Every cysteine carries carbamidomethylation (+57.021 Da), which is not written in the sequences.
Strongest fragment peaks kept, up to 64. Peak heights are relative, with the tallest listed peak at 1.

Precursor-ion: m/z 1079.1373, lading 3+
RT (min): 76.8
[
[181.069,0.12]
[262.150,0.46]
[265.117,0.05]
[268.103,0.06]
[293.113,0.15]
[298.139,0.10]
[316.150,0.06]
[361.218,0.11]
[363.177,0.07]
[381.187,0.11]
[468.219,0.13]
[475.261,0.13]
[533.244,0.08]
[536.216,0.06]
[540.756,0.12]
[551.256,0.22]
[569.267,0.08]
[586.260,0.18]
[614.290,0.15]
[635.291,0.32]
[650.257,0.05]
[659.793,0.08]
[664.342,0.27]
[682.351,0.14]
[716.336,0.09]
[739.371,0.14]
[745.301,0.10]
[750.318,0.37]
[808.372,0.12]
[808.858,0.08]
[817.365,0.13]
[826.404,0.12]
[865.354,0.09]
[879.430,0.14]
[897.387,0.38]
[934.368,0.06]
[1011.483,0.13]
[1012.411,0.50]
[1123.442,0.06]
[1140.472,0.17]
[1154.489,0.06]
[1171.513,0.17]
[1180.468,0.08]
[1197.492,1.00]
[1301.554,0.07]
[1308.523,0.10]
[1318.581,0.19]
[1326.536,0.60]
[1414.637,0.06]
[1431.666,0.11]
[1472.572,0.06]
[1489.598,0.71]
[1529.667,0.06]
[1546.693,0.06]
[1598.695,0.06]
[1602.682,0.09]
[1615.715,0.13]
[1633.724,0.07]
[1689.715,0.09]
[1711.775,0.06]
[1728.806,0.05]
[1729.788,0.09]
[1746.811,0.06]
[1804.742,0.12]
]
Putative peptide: (+43.01)-HSLSTLGSANCFLDSLYEGQDFDCNVSR
Probability correct: 0.99
Formula: C135H203N39O50S2; Theoretical neutral mass: 3234.3982 Da; Share of listed intensity explained: 92%; Organism: Homo sapiens; Order taken from the database: A9-N10, S27-R28
Annotated peaks: {"181.07": "b1+", "262.15": "y2+", "265.12": "internal-YE-CO", "268.10": "b2+", "293.11": "internal-YE", "298.14": "internal-LDS-H2O", "316.15": "internal-LDS", "361.22": "y3+", "363.18": "b3-H2O+", "381.19": "b3+", "468.22": "b4+", "475.26": "y4+", "536.22": "internal-CFLD", "551.26": "b5-H2O+", "569.27": "b5+", "586.26": "b11++", "635.29": "y5+", "659.79": "b12++", "664.34": "b6-H2O+", "682.35": "b6+", "716.34": "b13++", "739.37": "b7+", "745.30": "y12++", "750.32": "y6+", "808.86": "b15-NH3++", "817.37": "b15++", "826.40": "b8+", "879.43": "b9-H2O+", "897.39": "y7+", "1011.48": "b10+", "1012.41": "y8+", "1123.44": "y9-NH3+", "1140.47": "y9+", "1154.49": "b11-NH3+", "1171.51": "b11+", "1180.47": "y10-NH3+", "1197.49": "y10+", "1301.55": "b12-NH3+", "1308.52": "y11-H2O+", "1318.58": "b12+", "1326.54": "y11+", "1414.64": "b13-NH3+", "1431.67": "b13+", "1472.57": "y12-NH3+", "1489.60": "y12+", "1529.67": "b14-NH3+", "1546.69": "b14+", "1602.68": "y13+", "1615.72": "b15-H2O+", "1633.72": "b15+", "1689.72": "y14+", "1728.81": "b16-H2O+", "1729.79": "b16-NH3+", "1746.81": "b16+", "1804.74": "y15+"}

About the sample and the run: Source species: Homo sapiens. The sample: strain: BT-474; material: cultured breast cancer cells; extract: full proteome, hydrophilic strong anion exchange fractionation; fraction: 21. The proteins underwent trypsin digestion. Fragmentation used: HCD.